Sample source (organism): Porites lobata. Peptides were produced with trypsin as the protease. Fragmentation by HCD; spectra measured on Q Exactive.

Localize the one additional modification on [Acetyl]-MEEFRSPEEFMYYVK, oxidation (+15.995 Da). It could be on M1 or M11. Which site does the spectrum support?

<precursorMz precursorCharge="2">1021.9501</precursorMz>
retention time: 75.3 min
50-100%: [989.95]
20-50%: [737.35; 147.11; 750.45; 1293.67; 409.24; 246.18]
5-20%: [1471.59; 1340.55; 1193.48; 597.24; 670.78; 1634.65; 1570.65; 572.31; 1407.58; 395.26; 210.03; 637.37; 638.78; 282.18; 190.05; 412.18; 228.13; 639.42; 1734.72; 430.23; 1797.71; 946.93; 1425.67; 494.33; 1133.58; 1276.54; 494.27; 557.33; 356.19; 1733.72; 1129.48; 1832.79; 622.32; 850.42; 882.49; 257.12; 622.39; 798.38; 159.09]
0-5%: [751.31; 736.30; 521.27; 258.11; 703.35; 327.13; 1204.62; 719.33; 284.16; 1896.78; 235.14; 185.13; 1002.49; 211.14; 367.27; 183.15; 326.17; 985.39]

The peptide is [Acetyl]-M[Oxidation]EEFRSPEEFMYYVK; the site is M1. Checked against b9++ at 597.24, b9 at 1193.48 and b10 at 1340.55: M1 fits, no fit for M11.

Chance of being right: 99%
Peak annotations: [(147.11, "y1"), (190.05, "b1"), (246.18, "y2"), (409.24, "y3"), (572.31, "y4"), (597.24, "b9++"), (670.78, "b10++"), (703.35, "y5"), (736.30, "b11++"), (751.31, "b5"), (798.38, "y12++"), (850.42, "y6"), (989.95, "parent-CH4SO++"), (1129.48, "b9-CH4SO"), (1193.48, "b9"), (1276.54, "b10-CH4SO"), (1340.55, "b10"), (1407.58, "b11-CH4SO"), (1471.59, "b11"), (1570.65, "b12-CH4SO"), (1634.65, "b12"), (1733.72, "b13-CH4SO"), (1734.72, "b13-CH4SO isotope"), (1797.71, "b13"), (1832.79, "b14-CH4SO"), (1896.78, "b14")]